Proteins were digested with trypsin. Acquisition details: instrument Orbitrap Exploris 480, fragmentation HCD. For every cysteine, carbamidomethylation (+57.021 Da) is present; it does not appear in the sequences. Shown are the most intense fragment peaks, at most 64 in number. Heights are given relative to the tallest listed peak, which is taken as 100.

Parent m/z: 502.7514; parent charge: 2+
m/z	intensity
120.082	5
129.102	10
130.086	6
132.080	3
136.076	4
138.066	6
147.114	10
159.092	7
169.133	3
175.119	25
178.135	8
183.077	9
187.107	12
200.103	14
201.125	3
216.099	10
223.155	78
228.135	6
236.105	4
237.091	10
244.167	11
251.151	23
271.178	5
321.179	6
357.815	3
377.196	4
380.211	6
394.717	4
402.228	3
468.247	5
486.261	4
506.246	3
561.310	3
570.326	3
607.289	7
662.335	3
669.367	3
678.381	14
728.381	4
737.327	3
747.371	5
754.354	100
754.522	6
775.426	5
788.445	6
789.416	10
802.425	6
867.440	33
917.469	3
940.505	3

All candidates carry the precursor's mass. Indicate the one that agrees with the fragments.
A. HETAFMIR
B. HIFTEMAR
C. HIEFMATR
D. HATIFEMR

The answer is B, HIFTEMAR.

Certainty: firm
Annotation: [(120.082, "imm F"), (175.119, "y1+"), (223.155, "a2+"), (251.151, "b2+"), (377.196, "y3+"), (380.211, "b3-H2O+"), (506.246, "y4+"), (607.289, "y5+"), (737.327, "y6-NH3+"), (754.354, "y6+"), (867.440, "y7+")]